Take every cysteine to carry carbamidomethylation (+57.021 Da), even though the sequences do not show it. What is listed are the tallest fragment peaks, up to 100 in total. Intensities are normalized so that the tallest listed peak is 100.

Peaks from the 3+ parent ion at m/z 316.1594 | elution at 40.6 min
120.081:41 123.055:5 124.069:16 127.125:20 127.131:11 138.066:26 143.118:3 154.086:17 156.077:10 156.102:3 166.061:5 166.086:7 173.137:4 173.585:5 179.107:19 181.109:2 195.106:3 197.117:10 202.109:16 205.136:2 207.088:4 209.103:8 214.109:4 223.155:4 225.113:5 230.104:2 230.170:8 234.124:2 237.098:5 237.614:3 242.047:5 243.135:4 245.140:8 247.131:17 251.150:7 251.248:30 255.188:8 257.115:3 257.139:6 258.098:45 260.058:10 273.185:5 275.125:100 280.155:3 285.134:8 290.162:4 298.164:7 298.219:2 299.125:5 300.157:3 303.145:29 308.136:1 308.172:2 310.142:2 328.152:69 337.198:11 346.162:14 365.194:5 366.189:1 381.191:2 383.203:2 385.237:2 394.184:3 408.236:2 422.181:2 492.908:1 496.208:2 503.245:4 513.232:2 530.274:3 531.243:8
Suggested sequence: HHAAGGLHF, 99%
Elemental formula: C43H59N15O10; Precursor error: -0.6 ppm; Backbone bonds with an ion: 7 of 8; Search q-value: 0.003; Protein match: Transcription factor Maf (MAF, O75444); Position in protein: 249-257; Taxon: Homo sapiens; Neutral mass: 945.456 Da
Peak identities:
| m/z | ion |
|---|---|
| 275.13 | b2 |
| 328.15 | b3-H2O |
| 120.08 | imm F |
| 303.15 | y2 |
| 138.07 | b2++ |
| 247.13 | a2 |
| 346.16 | b3 |
| 531.24 | b6 |
| 209.10 | b4++ |
| 285.13 | y2-H2O |
| 251.15 | int(LH) |
| 166.09 | y1 |
| 173.59 | b3++ |
| 365.19 | int(GGLH) |
| 503.25 | a6 |
| 223.16 | int(LH-CO) |
| 257.12 | b2-H2O |
| 237.61 | b5++ |
| 530.27 | y5 |
| 513.23 | b6-H2O |
| 308.17 | int(GLH) |

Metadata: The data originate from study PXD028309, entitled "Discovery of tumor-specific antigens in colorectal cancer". Derived from Homo sapiens. Experimental condition: material: colon tissue (tumor and matched normal adjacent tissue); clinical group: colorectal cancer patient; extract: MHC class I immunoprecipitation (W6/32); tmt channels: normal adjacent tissue (126) and tumor (127N). The peptides under study were measured in the absence of a protease digestion step. What were the spectra measured on? Orbitrap Exploris 480.